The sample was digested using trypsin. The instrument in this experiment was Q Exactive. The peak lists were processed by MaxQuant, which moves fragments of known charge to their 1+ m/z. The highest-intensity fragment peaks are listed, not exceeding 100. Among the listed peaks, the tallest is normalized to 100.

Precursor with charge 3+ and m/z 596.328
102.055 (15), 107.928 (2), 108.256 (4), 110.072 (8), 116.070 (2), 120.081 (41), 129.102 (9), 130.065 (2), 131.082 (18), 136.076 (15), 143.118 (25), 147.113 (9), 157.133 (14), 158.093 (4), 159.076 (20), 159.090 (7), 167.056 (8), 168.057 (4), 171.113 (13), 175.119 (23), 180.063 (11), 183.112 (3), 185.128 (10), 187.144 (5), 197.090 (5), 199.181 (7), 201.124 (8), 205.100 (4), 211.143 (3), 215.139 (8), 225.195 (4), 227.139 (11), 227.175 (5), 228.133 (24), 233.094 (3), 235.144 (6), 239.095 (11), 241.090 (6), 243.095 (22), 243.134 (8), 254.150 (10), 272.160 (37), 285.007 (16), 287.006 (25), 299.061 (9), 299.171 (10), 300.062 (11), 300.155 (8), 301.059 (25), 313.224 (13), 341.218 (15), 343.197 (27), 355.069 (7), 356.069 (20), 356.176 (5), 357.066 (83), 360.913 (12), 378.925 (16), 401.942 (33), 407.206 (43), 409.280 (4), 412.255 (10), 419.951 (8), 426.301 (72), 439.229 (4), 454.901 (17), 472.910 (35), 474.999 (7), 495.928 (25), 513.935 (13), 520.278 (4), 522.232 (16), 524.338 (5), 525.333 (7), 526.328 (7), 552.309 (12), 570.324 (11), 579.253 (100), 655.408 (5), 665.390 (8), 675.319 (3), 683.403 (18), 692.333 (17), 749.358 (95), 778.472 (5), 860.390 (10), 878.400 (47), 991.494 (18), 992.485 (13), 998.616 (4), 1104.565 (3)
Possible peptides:
  SAIALGGLLLEGIGDTMR - 0.99
Elemental formula: C77H135N21O25S
Share of listed intensity explained: 43%
Bond coverage: 13 of 17
Observed mass: 1785.962 Da
Order not shown by the fragments: S1-A2, L5-G7, T16-M17
Identified fragments: 102.055 = imm. E; 131.082 = a2; 158.093 = y1-NH3; 159.076 = b2; 175.119 = y1; 228.133 = int. LGG; 254.150 = b3-H2O; 272.160 = b3; 299.171 = int. ALGG; 300.155 = int. LEG; 341.218 = int. LGGL; 343.197 = b4; 407.206 = y3; 522.232 = y4; 552.309 = b7-H2O; 570.324 = b7; 579.253 = y5; 655.408 = a8; 665.390 = b8-H2O; 675.319 = y6-NH3; 683.403 = b8; 692.333 = y6; 749.358 = y7; 778.472 = b9-H2O; 860.390 = y8-H2O; 878.400 = y8; 991.494 = y9; 1104.565 = y10